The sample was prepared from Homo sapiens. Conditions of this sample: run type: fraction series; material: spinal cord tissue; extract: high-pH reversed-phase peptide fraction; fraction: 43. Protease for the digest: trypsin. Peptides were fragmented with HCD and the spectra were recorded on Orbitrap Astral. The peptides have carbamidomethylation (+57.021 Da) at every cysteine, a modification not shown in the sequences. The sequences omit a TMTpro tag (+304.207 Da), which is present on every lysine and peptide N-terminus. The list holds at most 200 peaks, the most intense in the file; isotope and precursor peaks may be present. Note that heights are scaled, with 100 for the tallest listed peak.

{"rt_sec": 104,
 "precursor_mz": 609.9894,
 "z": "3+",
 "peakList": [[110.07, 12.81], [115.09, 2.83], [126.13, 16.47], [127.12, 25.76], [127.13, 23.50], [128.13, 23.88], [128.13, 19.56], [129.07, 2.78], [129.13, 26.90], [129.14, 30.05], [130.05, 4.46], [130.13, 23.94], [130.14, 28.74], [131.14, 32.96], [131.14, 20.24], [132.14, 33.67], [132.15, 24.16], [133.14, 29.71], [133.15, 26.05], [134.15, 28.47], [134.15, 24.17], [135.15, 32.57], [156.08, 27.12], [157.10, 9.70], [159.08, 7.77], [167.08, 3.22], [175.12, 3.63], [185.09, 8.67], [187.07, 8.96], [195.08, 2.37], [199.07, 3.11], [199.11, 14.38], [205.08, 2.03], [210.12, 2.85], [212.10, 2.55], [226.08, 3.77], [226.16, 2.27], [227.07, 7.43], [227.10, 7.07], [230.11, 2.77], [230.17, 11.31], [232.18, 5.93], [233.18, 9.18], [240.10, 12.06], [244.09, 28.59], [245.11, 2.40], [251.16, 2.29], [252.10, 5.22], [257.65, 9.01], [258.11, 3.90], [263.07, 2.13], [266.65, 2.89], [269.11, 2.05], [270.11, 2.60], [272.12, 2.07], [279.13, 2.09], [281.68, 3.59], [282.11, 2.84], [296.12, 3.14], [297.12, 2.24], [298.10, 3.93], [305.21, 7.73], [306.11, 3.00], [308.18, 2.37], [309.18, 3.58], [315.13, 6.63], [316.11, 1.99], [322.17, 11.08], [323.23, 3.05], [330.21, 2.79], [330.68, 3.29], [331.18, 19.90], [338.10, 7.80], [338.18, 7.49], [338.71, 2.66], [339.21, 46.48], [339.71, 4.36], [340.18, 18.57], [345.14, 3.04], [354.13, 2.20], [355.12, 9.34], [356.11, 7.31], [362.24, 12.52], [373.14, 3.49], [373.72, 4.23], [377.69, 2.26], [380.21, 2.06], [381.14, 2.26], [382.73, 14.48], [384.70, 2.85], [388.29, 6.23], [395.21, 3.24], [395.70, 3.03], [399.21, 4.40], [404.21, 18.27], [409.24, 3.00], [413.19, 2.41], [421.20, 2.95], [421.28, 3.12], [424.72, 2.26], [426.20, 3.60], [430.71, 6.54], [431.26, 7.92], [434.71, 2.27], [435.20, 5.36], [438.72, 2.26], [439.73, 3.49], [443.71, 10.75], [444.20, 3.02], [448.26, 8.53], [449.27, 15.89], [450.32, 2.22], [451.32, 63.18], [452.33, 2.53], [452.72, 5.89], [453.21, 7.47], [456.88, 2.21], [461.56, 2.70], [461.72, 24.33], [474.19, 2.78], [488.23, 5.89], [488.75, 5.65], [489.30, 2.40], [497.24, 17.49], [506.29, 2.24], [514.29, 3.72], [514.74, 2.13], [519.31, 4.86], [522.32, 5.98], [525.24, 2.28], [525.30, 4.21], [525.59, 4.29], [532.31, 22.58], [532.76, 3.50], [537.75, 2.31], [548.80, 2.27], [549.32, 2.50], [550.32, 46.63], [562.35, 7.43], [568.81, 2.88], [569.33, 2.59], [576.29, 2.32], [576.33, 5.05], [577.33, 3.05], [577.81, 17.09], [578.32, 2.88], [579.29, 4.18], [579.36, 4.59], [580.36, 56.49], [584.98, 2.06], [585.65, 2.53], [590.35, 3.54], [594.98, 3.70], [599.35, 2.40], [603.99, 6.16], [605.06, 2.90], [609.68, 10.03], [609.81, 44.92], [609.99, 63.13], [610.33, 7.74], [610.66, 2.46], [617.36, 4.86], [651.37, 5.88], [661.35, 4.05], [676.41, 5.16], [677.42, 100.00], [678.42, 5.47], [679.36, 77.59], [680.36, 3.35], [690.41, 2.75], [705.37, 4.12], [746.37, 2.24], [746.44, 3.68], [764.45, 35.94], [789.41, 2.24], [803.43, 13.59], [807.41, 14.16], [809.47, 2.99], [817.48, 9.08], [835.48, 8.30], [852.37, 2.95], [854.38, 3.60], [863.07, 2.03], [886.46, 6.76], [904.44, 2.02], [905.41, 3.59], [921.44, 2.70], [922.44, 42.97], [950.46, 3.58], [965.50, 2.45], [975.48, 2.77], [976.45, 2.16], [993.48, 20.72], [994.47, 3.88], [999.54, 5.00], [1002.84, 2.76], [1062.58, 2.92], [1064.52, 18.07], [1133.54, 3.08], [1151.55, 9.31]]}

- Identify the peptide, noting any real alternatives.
  GSTEQDAASPEK, 0.99

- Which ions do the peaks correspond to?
  126.13 [tag reporter], 127.12 [tag reporter], 127.13 [tag reporter], 128.13 [tag reporter], 128.13 [tag reporter], 129.13 [tag reporter], 129.14 [tag reporter], 130.13 [tag reporter], 130.14 [tag reporter], 131.14 [tag reporter], 131.14 [tag reporter], 132.14 [tag reporter], 132.15 [tag reporter], 133.14 [tag reporter], 133.15 [tag reporter], 134.15 [tag reporter], 134.15 [tag reporter], 135.15 [tag reporter], 157.10 [int SP-CO], 159.08 [int AS], 167.08 [int SP-H2O], 185.09 [int SP], 187.07 [int DA], 199.11 [int PE-CO], 212.10 [int AAS-H2O], 226.16 [y1++], 227.10 [int PE], 230.11 [int AAS], 240.10 [int EQ-H2O], 244.09 [int QD], 258.11 [int EQ], 281.68 [y2-H2O++], 305.21 [cleaved tag], 315.13 [int QDA], 330.21 [y3-H2O++], 339.21 [y3++], 339.71 [y3++ isotope], 345.14 [int DAAS], 355.12 [int EQD-H2O], 362.24 [b1], 373.14 [int EQD], 373.72 [y4-H2O++], 382.73 [y4++], 409.24 [y5-H2O++], 421.28 [a2], 431.26 [b2-H2O], 449.27 [b2], 451.32 [y1], 452.33 [y1 isotope], 522.32 [a3], 532.31 [b3-H2O], 550.32 [b3], 562.35 [y2-H2O], 580.36 [y2], 603.99 [parent-H2O+++], 609.99 [parent+++], 610.33 [parent+++ isotope], 610.66 [parent+++ 2nd isotope], 661.35 [b4-H2O], 677.42 [y3], 678.42 [y3 isotope], 679.36 [b4], 680.36 [b4 isotope], 746.44 [y4-H2O], 764.45 [y4], 789.41 [b5-H2O], 807.41 [b5], 817.48 [y5-H2O], 835.48 [y5], 904.44 [b6-H2O], 905.41 [b6-NH3], 922.44 [b6], 975.48 [b7-H2O], 976.45 [b7-NH3], 993.48 [b7], 1064.52 [b8], 1133.54 [b9-H2O], 1151.55 [b9]

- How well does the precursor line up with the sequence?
  Calculated m/z: 609.9908; error: -2.4 ppm.

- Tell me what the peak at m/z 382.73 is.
  The annotation at m/z 382.73 is y4++, which stands for the last 4 residues (SPEK), charge 2+.

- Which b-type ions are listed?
  b1, b2, b3, b4, b5, b6, b7, b8 and b9.

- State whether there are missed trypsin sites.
  The peptide contains none.